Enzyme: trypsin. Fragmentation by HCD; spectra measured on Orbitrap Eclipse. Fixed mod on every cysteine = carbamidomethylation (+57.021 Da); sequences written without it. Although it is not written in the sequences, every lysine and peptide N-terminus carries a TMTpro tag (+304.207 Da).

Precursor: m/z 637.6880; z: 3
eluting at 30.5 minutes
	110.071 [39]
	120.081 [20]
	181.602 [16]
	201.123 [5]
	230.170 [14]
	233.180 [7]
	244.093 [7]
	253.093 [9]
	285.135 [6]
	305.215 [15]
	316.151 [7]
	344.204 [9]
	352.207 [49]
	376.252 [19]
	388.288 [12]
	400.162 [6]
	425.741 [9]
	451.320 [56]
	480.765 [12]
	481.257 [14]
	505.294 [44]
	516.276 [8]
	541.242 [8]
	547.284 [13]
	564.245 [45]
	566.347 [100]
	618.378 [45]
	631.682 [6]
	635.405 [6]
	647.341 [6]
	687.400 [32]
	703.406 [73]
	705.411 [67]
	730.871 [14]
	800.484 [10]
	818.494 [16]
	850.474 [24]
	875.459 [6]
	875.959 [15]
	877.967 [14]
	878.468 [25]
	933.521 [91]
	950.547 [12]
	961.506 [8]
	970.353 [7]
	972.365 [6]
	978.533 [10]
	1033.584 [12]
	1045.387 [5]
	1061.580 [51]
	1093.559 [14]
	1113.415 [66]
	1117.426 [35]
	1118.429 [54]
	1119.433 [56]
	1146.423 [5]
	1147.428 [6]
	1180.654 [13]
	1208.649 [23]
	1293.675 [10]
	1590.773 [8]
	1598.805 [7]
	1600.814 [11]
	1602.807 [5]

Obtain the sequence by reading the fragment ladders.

The precursor's neutral mass is 1910.042 Da, given m/z 637.6880 and charge 3+.

y series, read from the C-terminus, beginning at water plus a proton (19.018):
y1 451.320: +432.302 = K(+304.21)
y2 566.347: +115.027 = D
y3 703.406: +137.059 = H
y4 850.474: +147.068 = F
y5 978.533: +128.059 = Q
y6 1093.559: +115.026 = D
y8 1293.675: +200.116 = a gap (could be L/I + S, or T + V, in either order)
Going from the last y ion to the whole peptide (MH+): 617.37 = a stretch that the mass alone does not identify

b ladder (N-terminus first), start = proton (1.007):
b1 376.252: +375.245 = A with the terminal +304.21
b2 505.294: +129.042 = E
b3 618.378: +113.084 = L/I
b4 705.411: +87.033 = S
b5 818.494: +113.083 = L/I
b6 933.521: +115.027 = D
b7 1061.580: +128.059 = Q
b8 1208.649: +147.069 = F
Gap between the last b ion and the whole peptide (MH+, less water): 684.39 = a stretch that the mass alone does not identify

Matched peptide: AELSLDQFHDK. Calculated mass: 1910.039 Da. Note that the steps do not separate L from I.

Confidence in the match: 99%
Labelled peaks: y1 = 451.320, y2 = 566.347, y3 = 703.406, y3++ = 352.207, y4 = 850.474, y4++ = 425.741, y5 = 978.533, y6 = 1093.559, y6++ = 547.284, y8 = 1293.675, y8++ = 647.341, b1 = 376.252, b2 = 505.294, b3 = 618.378, b4 = 705.411, b5 = 818.494, b6 = 933.521, b7 = 1061.580, b8 = 1208.649, b10++ = 730.871, y5-NH3 = 961.506, y5-H2O++ = 480.765, y5-NH3++ = 481.257, b4-H2O = 687.400, b5-H2O = 800.484, a7 = 1033.584, a8 = 1180.654, prec-H2O+++ = 631.682, internal LS = 201.123, internal DQ = 244.093, internal HD = 253.093, internal FH = 285.135, internal SLD = 316.151, internal FHD = 400.162, Imm-H = 110.071, Imm-F = 120.081, tag ion = 305.215